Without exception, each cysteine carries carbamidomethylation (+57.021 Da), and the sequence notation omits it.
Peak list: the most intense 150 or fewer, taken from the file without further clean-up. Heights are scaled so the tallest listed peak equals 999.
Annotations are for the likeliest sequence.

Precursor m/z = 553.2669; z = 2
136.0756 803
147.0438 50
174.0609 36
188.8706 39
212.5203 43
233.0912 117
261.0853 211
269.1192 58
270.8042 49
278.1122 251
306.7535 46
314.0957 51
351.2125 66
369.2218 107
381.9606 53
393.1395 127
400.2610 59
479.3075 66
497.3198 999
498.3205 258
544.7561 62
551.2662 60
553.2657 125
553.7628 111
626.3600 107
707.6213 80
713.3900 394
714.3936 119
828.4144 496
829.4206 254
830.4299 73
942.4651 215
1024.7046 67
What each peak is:
* 400.2610 = y3
* 497.3198 = y4
* 626.3600 = y5
* 713.3900 = y6
* 828.4144 = y7
* 942.4651 = y8
* 278.1122 = b2
* 393.1395 = b3
* 479.3075 = y4-H2O
* 261.0853 = b2-NH3
* 544.7561 = precursor-NH3^2
* 553.2657 = precursor^2
* 351.2125 = int. PPR
* 136.0756 = immonium Y
* 498.3205 = y4 13C
* 553.7628 = precursor^2 13C
* 714.3936 = y6 13C
* 829.4206 = y7 13C
* 830.4299 = y7 13C2
Putative IDs:
- YNDSEPPRK: secure
PTMs: none
Calculated mass: 1104.5200 Da
Intensity explained: 85%

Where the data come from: This one is from Homo sapiens. Precursors were fragmented using HCD.